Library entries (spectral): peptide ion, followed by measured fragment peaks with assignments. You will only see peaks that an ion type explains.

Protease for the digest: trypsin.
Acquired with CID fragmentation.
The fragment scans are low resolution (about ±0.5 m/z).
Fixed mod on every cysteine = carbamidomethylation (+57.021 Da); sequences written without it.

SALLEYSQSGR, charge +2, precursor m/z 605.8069
(272.08; 36) = b3
(319.13; 42) = y3
(385.04; 37) = b4
(447.10; 23) = y4
(496.15; 24) = b5-H2O
(514.17; 40) = b5
(526.63; 59) = y9^2
(534.08; 46) = y5
(677.09; 20) = b6
(697.12; 100) = y6
(698.20; 28) = y6 isotope
(826.07; 99) = y7
(827.05; 46) = y7 isotope
(939.11; 44) = y8
(940.07; 23) = y8 isotope
Chance of being right: 99%

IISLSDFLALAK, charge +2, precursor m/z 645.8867
(199.10; 11) = a2
(227.06; 26) = b2
(331.04; 11) = y3
(402.15; 12) = y4
(409.12; 14) = b4-H2O
(532.59; 16) = y10^2
(589.12; 17) = y11^2
(636.77; 53) = prec-H2O^2
(777.17; 14) = y7
(864.14; 29) = y8
(865.19; 18) = y8 isotope
(977.19; 12) = y9
(1064.24; 100) = y10
(1065.25; 75) = y10 isotope
Chance of being right: 99%

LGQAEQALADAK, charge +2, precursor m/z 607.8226
(218.06; 18) = y2
(299.13; 15) = b3
(333.03; 23) = y3
(370.09; 19) = b4
(404.08; 33) = y4
(517.18; 19) = y5
(522.77; 27) = y10^2
(588.16; 25) = y6
(598.94; 100) = prec-H2O^2
(599.63; 71) = prec-NH3^2
(811.25; 14) = b8
(845.24; 30) = y8
(846.27; 19) = y8 isotope
(997.24; 15) = b10
Chance of being right: 99%

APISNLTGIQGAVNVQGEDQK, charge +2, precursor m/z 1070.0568
(576.04; 32) = y5
(687.00; 28) = y6-NH3
(704.14; 24) = y6
(803.16; 29) = y7
(850.19; 27) = b9-NH3
(867.26; 28) = b9
(917.10; 71) = y8
(918.18; 37) = y8 isotope
(929.28; 22) = y18^2
(995.27; 28) = b10
(1016.26; 31) = y9
(1034.23; 27) = b11-H2O or y20^2
(1052.37; 100) = b11
(1053.26; 37) = b11 isotope
(1144.25; 59) = y11
(1145.23; 33) = y11 isotope
(1222.33; 31) = b13
(1223.42; 20) = b13 isotope
(1272.21; 48) = y12
(1273.24; 30) = y12 isotope
(1435.64; 31) = b15
(1442.29; 42) = y14
(1443.28; 27) = y14 isotope
(1543.38; 31) = y15
(1544.34; 29) = y15 isotope
Chance of being right: 99%